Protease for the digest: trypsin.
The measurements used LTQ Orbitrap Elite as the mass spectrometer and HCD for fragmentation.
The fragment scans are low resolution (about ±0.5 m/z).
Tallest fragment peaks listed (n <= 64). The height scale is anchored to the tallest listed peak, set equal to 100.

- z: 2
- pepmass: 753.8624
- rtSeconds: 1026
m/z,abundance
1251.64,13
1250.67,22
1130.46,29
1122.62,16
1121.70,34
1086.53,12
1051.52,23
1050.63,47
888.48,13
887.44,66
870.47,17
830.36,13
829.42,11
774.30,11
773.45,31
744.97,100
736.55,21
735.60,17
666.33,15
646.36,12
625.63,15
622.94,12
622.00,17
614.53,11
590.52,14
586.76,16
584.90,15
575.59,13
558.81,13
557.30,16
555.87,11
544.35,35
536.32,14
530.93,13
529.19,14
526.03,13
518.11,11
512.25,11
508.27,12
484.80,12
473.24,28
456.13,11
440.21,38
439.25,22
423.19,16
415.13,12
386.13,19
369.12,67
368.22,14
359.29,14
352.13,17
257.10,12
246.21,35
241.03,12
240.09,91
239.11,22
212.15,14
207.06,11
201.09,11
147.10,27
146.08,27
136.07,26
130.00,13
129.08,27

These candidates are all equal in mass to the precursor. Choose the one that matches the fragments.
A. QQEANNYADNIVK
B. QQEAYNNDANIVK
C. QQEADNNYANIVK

It's B: QQEAYNNDANIVK. Looking at matched b and y ions, we get 11 for A, 14 for B and 12 for C.

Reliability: 99%
Assignments: 147.10 -> y1, 246.21 -> y2, 359.29 -> y3, 473.24 -> y4, 544.35 -> y5, 773.45 -> y7, 887.44 -> y8, 1050.63 -> y9, 526.03 -> y9^2, 1121.70 -> y10, 1250.67 -> y11, 257.10 -> b2, 386.13 -> b3, 129.08 -> y1-H2O, 870.47 -> y8-NH3, 239.11 -> b2-H2O, 240.09 -> b2-NH3, 368.22 -> b3-H2O, 369.12 -> b3-NH3, 439.25 -> b4-H2O, 440.21 -> b4-NH3, 830.36 -> b7-H2O, 1130.46 -> b10-H2O, 744.97 -> parent-H2O^2, 136.07 -> immonium Y, 774.30 -> y7 iso1, 888.48 -> y8 iso1, 1051.52 -> y9 iso1, 1122.62 -> y10 iso1, 1251.64 -> y11 iso1